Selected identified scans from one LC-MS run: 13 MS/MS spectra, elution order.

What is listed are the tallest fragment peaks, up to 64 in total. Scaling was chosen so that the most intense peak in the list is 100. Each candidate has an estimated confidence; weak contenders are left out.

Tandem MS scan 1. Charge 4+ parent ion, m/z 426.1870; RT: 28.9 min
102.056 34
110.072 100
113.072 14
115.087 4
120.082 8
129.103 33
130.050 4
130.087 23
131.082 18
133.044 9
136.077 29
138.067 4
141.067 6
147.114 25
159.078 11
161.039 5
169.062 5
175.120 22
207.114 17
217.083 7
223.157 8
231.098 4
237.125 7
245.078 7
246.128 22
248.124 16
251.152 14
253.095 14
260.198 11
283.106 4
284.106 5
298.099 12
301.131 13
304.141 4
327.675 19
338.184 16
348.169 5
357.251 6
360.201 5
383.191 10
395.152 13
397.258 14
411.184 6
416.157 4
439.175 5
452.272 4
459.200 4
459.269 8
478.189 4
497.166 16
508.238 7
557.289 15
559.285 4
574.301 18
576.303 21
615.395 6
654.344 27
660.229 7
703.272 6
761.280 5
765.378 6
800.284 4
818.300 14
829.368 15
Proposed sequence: TGTYHDEDEPC[+57.0215]HLK
Certainty: 90%
Calculated monoisotopic mass: 1700.7100 Da
Bonds covered: 6 of 13
Ion assignments:
102.056 imm E
110.072 imm H
129.103 y1-H2O
130.087 y1-NH3
131.082 a2
133.044 imm C(cam)
136.077 imm Y
141.067 b2-H2O
147.114 y1
159.078 b2
260.198 y2
327.675 y5++
383.191 y6-H2O++
395.152 internal PC[+57.0215]H
397.258 y3
411.184 internal C[+57.0215]HL
416.157 internal YHD
459.200 internal GTYH
497.166 internal HDED
508.238 internal PC[+57.0215]HL
557.289 y4
654.344 y5
765.378 y6-H2O

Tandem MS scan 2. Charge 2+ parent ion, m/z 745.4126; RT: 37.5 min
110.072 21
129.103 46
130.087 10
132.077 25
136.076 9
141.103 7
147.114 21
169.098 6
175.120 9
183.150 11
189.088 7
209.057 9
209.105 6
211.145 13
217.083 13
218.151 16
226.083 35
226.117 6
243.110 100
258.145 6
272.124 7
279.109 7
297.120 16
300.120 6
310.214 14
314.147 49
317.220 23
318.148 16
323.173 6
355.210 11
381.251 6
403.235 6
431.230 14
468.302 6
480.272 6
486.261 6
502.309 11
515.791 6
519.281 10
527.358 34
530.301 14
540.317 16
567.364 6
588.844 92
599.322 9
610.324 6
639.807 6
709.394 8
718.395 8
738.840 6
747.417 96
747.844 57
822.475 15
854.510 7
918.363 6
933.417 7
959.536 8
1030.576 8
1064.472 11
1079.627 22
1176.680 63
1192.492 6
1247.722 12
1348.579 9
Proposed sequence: NQAPPQSTVVLHAK
Certainty: 99%
Calculated monoisotopic mass: 1488.8049 Da
Bonds covered: 8 of 13
Ion assignments:
110.072 imm H
129.103 y1-H2O
130.087 y1-NH3
141.103 internal AP-CO
147.114 y1
169.098 internal AP
189.088 internal ST
209.105 internal HA
218.151 y2
226.083 b2-NH3
243.110 b2
297.120 b3-NH3
314.147 b3
323.173 internal PPQ
355.210 y3
540.317 y10++
567.364 y5
588.844 y11++
610.324 internal PPQSTV
854.510 y8
1079.627 y10
1176.680 y11
1247.722 y12

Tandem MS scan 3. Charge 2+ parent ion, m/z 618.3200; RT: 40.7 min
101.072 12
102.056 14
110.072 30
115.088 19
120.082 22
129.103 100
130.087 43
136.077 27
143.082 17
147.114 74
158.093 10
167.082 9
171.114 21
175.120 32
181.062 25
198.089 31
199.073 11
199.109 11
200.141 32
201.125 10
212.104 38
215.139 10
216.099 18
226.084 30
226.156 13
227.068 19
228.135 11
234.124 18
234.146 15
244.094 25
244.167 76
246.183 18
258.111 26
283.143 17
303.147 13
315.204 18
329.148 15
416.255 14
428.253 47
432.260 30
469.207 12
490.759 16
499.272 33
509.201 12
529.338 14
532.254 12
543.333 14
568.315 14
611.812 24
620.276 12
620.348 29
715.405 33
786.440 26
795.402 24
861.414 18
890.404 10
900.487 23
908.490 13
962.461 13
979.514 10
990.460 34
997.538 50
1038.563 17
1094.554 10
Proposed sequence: YRPDSLEEVK
Certainty: 90%
Calculated monoisotopic mass: 1234.6194 Da
Bonds covered: 4 of 9
Ion assignments:
102.056 imm E
129.103 y1-H2O
130.087 y1-NH3
136.077 imm Y
147.114 y1
246.183 y2
303.147 b2-NH3
532.254 b4
861.414 b7
962.461 a8
990.460 b8

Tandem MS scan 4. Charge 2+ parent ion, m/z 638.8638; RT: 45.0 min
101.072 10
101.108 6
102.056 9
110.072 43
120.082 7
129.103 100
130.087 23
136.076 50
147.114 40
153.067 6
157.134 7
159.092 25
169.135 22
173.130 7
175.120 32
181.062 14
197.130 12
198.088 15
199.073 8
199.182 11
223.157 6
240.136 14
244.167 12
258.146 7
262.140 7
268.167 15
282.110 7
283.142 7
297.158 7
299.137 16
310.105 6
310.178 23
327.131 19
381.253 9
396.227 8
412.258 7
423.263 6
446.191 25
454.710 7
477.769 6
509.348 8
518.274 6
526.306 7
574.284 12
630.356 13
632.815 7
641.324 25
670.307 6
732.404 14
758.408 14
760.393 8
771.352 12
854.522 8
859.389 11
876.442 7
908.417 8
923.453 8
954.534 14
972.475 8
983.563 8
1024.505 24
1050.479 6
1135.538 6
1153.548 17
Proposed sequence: HREPNLEIIR
Certainty: 90%
Calculated monoisotopic mass: 1275.7048 Da
Bonds covered: 4 of 9
Ion assignments:
102.056 imm E
110.072 imm H
175.120 y1
630.356 prec-NH3++
854.522 y7
859.389 b7-NH3
876.442 b7
972.475 b8-NH3
983.563 y8

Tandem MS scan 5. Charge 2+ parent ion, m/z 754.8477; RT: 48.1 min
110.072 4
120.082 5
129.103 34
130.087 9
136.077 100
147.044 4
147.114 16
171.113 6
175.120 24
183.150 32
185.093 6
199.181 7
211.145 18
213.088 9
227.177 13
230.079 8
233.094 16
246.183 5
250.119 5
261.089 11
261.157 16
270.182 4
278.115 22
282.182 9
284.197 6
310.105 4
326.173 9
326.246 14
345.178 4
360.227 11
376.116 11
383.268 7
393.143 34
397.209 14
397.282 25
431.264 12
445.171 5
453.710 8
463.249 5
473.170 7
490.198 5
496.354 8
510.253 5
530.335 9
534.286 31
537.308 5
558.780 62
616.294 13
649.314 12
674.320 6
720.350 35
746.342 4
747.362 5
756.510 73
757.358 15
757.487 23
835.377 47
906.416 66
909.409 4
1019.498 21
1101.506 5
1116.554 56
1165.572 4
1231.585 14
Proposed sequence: YNDPLADADAC[+57.0215]KR
Certainty: 99%
Calculated monoisotopic mass: 1507.6725 Da
Bonds covered: 10 of 12
Ion assignments:
136.077 imm Y
175.120 y1
183.150 internal PL-CO
185.093 internal DP-CO
211.145 internal PL
213.088 internal DP
230.079 internal ND
250.119 a2
261.089 b2-NH3
278.115 b2
282.182 internal PLA
326.173 internal DPL
376.116 b3-NH3
393.143 b3
397.209 internal DPLA
453.710 y8++
463.249 y3
473.170 b4-NH3
490.198 b4
510.253 y9++
534.286 y4
558.780 y10++
616.294 y11++
649.314 y5
674.320 b6
720.350 y6
746.342 prec-NH3++
835.377 y7
906.416 y8
1019.498 y9
1116.554 y10
1231.585 y11

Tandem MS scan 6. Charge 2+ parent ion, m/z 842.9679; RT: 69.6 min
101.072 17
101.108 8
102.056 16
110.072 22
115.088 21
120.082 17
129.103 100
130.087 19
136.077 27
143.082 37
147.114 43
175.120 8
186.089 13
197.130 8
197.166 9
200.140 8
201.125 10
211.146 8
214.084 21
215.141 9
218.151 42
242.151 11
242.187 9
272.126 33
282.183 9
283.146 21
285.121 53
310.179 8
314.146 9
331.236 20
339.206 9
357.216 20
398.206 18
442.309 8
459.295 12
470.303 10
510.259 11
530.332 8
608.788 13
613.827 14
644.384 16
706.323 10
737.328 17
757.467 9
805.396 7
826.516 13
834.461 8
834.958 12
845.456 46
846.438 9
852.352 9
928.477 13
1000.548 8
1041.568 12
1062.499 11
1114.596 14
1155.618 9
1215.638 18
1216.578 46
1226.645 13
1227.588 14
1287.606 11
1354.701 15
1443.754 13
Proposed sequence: KLDLTNNEINAQIAK
Certainty: 99%
Calculated monoisotopic mass: 1683.9155 Da
Bonds covered: 12 of 14
Ion assignments:
101.072 imm Q
101.108 a1
102.056 imm E
129.103 y1-H2O
130.087 y1-NH3
147.114 y1
200.140 y2-H2O
201.125 y2-NH3
218.151 y2
242.187 b2
314.146 internal NAQ
331.236 y3
339.206 b3-H2O
357.216 b3
442.309 a4
459.295 y4
470.303 b4
530.332 y5
613.827 b11++
644.384 y6
757.467 y7
834.461 prec-NH3++
834.958 prec-NH3++ iso1
928.477 b8
1000.548 y9
1041.568 b9
1114.596 y10
1155.618 b10
1215.638 y11
1226.645 b11
1354.701 b12
1443.754 y13

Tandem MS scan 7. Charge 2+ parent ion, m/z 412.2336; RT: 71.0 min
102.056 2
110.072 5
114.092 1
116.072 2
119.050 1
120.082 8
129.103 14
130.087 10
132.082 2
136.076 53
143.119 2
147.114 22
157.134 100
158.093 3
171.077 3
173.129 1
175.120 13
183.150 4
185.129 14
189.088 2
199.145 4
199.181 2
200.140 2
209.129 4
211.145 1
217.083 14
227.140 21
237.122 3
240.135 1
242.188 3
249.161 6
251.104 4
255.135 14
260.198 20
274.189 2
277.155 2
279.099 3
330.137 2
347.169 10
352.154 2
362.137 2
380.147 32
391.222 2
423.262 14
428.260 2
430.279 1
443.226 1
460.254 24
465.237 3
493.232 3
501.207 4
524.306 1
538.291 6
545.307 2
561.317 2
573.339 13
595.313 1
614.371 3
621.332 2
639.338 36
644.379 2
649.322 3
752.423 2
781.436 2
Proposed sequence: AITDYLK
Certainty: 99%
Calculated monoisotopic mass: 822.4487 Da
Bonds covered: 6 of 6
Ion assignments:
129.103 y1-H2O
130.087 y1-NH3
136.076 imm Y
147.114 y1
157.134 a2
185.129 b2
189.088 internal TD-CO
217.083 internal TD
242.188 y2-H2O
249.161 internal YL-CO
251.104 internal DY-CO
260.198 y2
277.155 internal YL
279.099 internal DY
362.137 internal TDY-H2O
380.147 internal TDY
423.262 y3
493.232 internal ITDY
538.291 y4
621.332 y5-H2O
639.338 y5
752.423 y6

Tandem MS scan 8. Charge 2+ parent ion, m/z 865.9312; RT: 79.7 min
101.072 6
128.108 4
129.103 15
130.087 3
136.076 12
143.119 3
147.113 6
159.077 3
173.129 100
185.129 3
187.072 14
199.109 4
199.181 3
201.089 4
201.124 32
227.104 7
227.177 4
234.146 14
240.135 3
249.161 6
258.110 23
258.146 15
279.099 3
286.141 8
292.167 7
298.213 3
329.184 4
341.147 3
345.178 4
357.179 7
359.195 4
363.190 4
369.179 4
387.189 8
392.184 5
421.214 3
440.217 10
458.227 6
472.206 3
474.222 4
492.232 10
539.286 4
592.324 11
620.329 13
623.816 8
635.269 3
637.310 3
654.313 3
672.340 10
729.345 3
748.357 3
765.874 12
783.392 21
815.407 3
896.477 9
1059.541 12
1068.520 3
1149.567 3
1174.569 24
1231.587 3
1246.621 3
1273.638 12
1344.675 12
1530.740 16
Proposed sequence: TVGEAVDYIYKEESK
Certainty: 99%
Calculated monoisotopic mass: 1729.8410 Da
Bonds covered: 14 of 14
Ion assignments:
129.103 y1-H2O
130.087 y1-NH3
136.076 imm Y
147.113 y1
159.077 internal GE-CO
173.129 a2
187.072 internal GE
201.089 internal EA
201.124 b2
234.146 y2
240.135 b3-H2O
258.110 internal GEA
258.146 b3
279.099 internal DY
286.141 internal VGE
292.167 internal YK
345.178 y3-H2O
357.179 internal VGEA
359.195 a4
363.190 y3
369.179 b4-H2O
387.189 b4
392.184 internal DYI
440.217 b5-H2O
458.227 b5
474.222 y4-H2O
492.232 y4
539.286 b6-H2O
620.329 y5
654.313 b7-H2O
765.874 y13++
783.392 y6
815.407 y14++
896.477 y7
1059.541 y8
1174.569 y9
1273.638 y10
1344.675 y11
1530.740 y13

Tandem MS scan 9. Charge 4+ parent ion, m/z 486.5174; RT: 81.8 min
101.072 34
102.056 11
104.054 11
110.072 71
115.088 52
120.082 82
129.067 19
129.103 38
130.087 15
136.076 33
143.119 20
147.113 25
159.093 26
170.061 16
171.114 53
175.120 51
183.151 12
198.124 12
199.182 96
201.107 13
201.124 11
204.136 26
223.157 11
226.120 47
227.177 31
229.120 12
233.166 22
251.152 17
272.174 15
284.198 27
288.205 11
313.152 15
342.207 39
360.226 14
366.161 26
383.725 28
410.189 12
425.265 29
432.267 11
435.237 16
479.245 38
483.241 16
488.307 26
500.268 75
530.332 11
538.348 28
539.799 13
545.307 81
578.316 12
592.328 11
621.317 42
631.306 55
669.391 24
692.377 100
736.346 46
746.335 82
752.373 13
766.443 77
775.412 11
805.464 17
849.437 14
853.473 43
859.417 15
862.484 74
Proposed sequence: LPMHIVSSPQSPMIHLR
Certainty: 99%
Calculated monoisotopic mass: 1942.0281 Da
Bonds covered: 11 of 16
Ion assignments:
101.072 imm Q
104.054 imm M
110.072 imm H
175.120 y1
183.151 a2
288.205 y2
313.152 internal SPQ
366.161 internal PMH
383.725 y6++
425.265 y3
479.245 b4
538.348 y4
539.799 y9++
578.316 y15+++
592.328 b5
669.391 y5
766.443 y6
853.473 y7
Looks chimeric with: LLDMPPMR (2+), giving b2 227.177, y4 500.268, y5 631.306, y6 746.335, y7 859.417

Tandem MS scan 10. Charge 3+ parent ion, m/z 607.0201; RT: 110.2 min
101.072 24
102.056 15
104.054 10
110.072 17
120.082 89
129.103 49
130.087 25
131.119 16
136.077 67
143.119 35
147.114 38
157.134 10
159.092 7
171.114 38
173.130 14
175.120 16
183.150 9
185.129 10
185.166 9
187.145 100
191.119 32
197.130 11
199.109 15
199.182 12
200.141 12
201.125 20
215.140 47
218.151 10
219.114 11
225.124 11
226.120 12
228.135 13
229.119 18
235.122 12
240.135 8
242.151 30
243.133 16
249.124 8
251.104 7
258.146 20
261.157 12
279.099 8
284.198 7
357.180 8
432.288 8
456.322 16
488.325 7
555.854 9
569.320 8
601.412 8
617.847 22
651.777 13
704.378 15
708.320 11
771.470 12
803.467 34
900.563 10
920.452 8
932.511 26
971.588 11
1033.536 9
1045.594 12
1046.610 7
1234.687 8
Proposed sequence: TLLGSIPHEEAVALLQK
Certainty: 90%
Calculated monoisotopic mass: 1818.0251 Da
Bonds covered: 4 of 16
Ion assignments:
101.072 imm Q
102.056 imm E
110.072 imm H
129.103 y1-H2O
130.087 y1-NH3
147.114 y1
187.145 a2
197.130 b2-H2O
215.140 b2
242.151 internal AVA
258.146 y2-NH3
284.198 internal LLG
569.320 y10++
617.847 y11++
1234.687 y11

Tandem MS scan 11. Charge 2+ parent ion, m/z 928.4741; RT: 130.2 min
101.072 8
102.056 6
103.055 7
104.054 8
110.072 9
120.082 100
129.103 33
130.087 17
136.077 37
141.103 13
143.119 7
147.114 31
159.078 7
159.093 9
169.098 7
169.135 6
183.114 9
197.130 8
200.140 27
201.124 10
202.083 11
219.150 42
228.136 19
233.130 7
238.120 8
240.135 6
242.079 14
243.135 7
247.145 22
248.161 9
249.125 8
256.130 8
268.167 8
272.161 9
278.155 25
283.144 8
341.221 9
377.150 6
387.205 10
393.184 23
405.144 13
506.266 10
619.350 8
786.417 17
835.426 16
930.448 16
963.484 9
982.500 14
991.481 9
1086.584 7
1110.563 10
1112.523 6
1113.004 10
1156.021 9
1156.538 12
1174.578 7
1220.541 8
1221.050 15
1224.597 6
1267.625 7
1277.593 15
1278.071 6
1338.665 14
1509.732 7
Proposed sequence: FVTGLNNFQSELIDMK
Certainty: 99%
Calculated monoisotopic mass: 1854.9186 Da
Bonds covered: 10 of 15
Ion assignments:
101.072 imm Q
102.056 imm E
104.054 imm M
120.082 imm F
129.103 y1-H2O
130.087 y1-NH3
147.114 y1
219.150 a2
247.145 b2
272.161 internal TGL
278.155 y2
387.205 b4-H2O
393.184 y3
506.266 y4
619.350 y5
835.426 y7
963.484 y8
1110.563 y9
1224.597 y10

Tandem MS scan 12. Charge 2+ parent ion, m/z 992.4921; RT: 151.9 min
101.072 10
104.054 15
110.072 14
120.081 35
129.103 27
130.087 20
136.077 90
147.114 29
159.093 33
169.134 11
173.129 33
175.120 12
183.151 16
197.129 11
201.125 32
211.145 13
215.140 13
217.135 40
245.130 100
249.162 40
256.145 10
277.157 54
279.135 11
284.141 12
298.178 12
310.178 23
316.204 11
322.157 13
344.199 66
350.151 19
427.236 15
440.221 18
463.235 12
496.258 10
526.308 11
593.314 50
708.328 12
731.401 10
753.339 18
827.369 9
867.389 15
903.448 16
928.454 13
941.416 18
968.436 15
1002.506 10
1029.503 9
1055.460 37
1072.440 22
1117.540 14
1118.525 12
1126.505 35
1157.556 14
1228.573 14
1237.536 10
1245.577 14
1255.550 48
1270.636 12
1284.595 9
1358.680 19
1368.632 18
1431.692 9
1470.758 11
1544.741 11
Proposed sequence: YLYWLQDVGDIDQLDK
Certainty: 99%
Calculated monoisotopic mass: 1982.9626 Da
Bonds covered: 9 of 15
Ion assignments:
101.072 imm Q
129.103 y1-H2O
130.087 y1-NH3
136.077 imm Y
147.114 y1
159.093 imm W
249.162 a2
277.157 b2
440.221 b3
463.235 internal LYW
731.401 y6
903.448 y8
1002.506 y9
1117.540 y10
1228.573 y11-NH3
1245.577 y11
1358.680 y12
1544.741 y13

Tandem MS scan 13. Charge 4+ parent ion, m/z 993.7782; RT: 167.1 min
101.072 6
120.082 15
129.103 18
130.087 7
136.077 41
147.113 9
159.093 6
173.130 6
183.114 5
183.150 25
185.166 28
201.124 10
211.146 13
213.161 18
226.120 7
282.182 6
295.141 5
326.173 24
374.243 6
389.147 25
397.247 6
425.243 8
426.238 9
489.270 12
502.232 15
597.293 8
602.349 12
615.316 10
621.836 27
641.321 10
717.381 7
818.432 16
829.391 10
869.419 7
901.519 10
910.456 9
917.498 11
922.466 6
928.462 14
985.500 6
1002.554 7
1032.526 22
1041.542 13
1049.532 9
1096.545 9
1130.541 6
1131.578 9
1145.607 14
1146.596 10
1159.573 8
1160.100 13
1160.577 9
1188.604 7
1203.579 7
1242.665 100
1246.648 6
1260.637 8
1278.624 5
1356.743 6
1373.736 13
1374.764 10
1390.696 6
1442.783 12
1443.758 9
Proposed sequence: VIGC[+57.0215]SPQSVLFGQKPLEQEYGVISLPLDVTDIDNIK
Certainty: 99%
Calculated monoisotopic mass: 3971.0602 Da
Bonds covered: 18 of 35
Ion assignments:
101.072 imm Q
120.082 imm F
129.103 y1-H2O
130.087 y1-NH3
136.077 imm Y
147.113 y1
173.130 internal IS-CO
183.114 internal IS-H2O
183.150 internal PL-CO
185.166 a2
201.124 internal IS
211.146 internal PL
213.161 b2
226.120 internal PQ
326.173 internal PLD
374.243 y3
425.243 internal PLDV
489.270 y4
597.293 internal PLEQE
602.349 y5
621.836 y11++
641.321 internal PLDVTD
717.381 y6
818.432 y7
829.391 b8
910.456 b9-H2O
917.498 y8
928.462 b9
1032.526 y9
1041.542 b10
1049.532 b19++
1145.607 y10
1159.573 b21++
1188.604 b11
1242.665 y11
1442.783 y13

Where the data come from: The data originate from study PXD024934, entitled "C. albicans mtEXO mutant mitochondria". The sample originates from Candida albicans. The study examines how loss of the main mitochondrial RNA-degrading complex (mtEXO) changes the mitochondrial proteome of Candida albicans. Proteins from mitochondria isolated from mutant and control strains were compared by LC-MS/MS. The sample: material: isolated mitochondria; extract: FASP trypsin digest. Enzymatic digestion was performed using trypsin. Precursors were fragmented using HCD; instrument: LTQ Orbitrap Elite.